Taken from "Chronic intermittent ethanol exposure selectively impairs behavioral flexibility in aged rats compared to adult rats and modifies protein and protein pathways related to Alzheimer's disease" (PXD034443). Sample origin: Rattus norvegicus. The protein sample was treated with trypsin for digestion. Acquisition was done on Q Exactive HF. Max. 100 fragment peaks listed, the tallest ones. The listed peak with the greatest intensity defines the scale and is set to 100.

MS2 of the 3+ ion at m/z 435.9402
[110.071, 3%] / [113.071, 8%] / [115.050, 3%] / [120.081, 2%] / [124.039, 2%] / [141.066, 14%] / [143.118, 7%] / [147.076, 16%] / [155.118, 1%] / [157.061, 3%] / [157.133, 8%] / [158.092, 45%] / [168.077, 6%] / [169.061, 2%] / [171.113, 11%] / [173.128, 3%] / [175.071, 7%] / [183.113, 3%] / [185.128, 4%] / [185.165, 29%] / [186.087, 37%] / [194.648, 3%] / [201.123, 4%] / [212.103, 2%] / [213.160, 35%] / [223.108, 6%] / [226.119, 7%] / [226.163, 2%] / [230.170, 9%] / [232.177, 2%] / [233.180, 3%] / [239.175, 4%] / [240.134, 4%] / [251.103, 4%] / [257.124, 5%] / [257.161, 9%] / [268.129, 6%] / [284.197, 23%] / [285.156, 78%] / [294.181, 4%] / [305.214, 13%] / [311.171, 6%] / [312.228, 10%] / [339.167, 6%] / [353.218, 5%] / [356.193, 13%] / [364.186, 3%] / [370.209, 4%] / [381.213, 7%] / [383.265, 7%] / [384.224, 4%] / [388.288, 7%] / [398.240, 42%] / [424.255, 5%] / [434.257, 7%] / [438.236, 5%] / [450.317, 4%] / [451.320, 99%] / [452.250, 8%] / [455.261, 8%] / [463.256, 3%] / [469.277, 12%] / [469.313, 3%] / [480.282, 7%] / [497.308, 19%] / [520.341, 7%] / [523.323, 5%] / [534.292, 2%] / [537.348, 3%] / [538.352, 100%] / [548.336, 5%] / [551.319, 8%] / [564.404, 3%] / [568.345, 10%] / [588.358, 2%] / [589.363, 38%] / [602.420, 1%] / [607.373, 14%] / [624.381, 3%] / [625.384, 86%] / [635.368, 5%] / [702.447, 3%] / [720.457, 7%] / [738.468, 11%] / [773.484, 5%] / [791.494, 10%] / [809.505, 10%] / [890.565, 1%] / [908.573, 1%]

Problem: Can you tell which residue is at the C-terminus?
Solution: Lysine, symbol K.

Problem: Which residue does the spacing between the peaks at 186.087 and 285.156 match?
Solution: Gap of 99.069 observed, consistent with residue mass 99.068 for valine (V).

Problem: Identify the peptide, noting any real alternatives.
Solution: {"NAVIVALSSK[+304.2071]": "near certain"}

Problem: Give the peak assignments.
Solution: 538.352 = y2, 451.320 = y1, 625.384 = y3, 285.156 = b3, 158.092 = a2, 398.240 = b4, 186.087 = b2, 213.160 = int VI, 185.165 = int VI-CO, 284.197 = int AVI, 497.308 = b5, 147.076 = int SS-CO, 607.373 = y3-H2O, 305.214 = intact tag, 171.113 = int AV, 738.468 = y4, 791.494 = y5-H2O, 312.228 = int VIV, 809.505 = y5, 568.345 = b6, 257.161 = a3, 157.133 = int AL-CO, 551.319 = b6-NH3, 383.265 = int AVIV, 143.118 = int AV-CO, 381.213 = b4-NH3, 175.071 = int SS, 520.341 = y2-H2O, 720.457 = y4-H2O, 480.282 = b5-NH3, 168.077 = b2-H2O, 268.129 = b3-NH3, 185.128 = int AL, 201.123 = int LS, 157.061 = int SS-H2O, 173.128 = int LS-CO, 183.113 = int LS-H2O, 469.313 = a5, 169.061 = b2-NH3, 226.163 = y1 2+, 908.573 = y6, 890.565 = y6-H2O

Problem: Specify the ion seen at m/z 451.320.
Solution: That's y1 at m/z 451.320, in other words the last residue (K), charge 1+.